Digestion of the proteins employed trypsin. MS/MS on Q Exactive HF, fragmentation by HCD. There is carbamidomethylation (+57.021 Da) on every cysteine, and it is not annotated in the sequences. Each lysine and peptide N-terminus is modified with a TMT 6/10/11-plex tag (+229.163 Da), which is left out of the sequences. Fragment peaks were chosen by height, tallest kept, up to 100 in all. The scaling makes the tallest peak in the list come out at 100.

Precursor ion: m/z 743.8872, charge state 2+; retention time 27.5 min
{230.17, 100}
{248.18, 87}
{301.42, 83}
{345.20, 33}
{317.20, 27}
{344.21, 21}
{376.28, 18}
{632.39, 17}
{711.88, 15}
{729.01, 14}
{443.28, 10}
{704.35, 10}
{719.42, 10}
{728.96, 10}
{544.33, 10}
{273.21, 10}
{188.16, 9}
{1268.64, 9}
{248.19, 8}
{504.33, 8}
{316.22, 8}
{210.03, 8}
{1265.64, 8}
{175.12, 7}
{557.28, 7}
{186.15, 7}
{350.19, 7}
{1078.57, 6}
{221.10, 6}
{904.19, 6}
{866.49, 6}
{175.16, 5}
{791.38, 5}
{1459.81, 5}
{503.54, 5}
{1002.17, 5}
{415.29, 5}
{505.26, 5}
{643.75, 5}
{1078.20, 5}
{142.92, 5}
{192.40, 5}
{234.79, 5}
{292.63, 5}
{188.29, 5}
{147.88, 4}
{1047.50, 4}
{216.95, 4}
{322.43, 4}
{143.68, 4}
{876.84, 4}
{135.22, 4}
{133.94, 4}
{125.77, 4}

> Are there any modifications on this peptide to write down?
Yes, modified as follows: oxidation on M2.

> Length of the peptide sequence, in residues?
The peptide is 8 residues long.

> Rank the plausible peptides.
DM[+15.9949]EFSQQK - near certain

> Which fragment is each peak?
230.17 tag ion; 345.20 b1; 317.20 a1; 376.28 y1; 632.39 y3; 711.88 p-CH4SO 2+; 704.35 b4-CH4SO; 719.42 y4; 504.33 y2; 557.28 b3-CH4SO; 1078.57 y7-CH4SO; 866.49 y5; 791.38 b5-CH4SO; 1047.50 b7-CH4SO

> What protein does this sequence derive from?
SURP and G-patch domain-containing protein 2 (Sugp2, Q8CH09), residues 986 to 993.

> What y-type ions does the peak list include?
y1, y2, y3, y4 and y5.